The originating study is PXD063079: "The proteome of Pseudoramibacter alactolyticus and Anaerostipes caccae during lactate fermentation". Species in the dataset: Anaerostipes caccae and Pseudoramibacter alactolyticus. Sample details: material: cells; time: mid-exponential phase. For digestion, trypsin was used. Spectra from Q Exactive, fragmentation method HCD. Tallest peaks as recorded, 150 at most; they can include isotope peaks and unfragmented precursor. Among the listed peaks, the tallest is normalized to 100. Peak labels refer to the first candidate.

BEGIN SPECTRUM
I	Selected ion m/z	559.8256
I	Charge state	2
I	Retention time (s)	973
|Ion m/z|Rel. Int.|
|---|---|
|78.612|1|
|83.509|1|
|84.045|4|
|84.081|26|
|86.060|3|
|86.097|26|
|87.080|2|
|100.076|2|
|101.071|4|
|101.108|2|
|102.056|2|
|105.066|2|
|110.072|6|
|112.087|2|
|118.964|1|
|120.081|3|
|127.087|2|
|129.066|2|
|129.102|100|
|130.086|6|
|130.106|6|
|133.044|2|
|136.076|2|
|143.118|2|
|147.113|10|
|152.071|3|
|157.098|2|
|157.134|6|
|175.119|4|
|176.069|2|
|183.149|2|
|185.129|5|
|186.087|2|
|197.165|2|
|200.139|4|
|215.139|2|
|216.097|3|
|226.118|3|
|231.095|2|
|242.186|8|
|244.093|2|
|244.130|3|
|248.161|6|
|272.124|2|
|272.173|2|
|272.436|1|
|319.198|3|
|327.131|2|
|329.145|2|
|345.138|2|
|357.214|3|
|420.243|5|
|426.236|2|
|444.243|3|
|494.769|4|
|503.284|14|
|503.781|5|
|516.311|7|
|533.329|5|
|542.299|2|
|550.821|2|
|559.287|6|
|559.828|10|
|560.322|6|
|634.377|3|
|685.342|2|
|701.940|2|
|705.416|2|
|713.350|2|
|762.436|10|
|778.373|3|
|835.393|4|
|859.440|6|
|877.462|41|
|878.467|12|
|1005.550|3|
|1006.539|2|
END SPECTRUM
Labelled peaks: K-NH3 immonium (84.081), L/I immonium (86.097), K immonium (101.108), y1-H2O (129.102), y1-NH3 (130.086), y1-H2O M+1 (130.106), y1 (147.113), b2 (242.186), internal DGA (244.093), y2 (248.161), y3 (319.198), internal DGAT (345.138), b3 (357.214), y4 (420.243), y10-NH3²⁺ (494.769), y10²⁺ (503.284), y10²⁺ M+1 (503.781), y5 (533.329), p-H2O²⁺ (550.821), p²⁺ (559.828), y6 (634.377), y7 (705.416), y8 (762.436), y9 (877.462), y9 M+1 (878.467), y10 (1005.550)
Possible sequences:
1. LKDGATLTATK - very high, 99%
Calculated monoisotopic mass: 1117.6343 Da
Share of listed intensity explained: 69%
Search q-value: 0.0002
Protein match: Lipoprotein (ANACAC_03042, B0MHT0)
Residues: 154-164
Species: Anaerostipes caccae
Order not shown by the fragments: none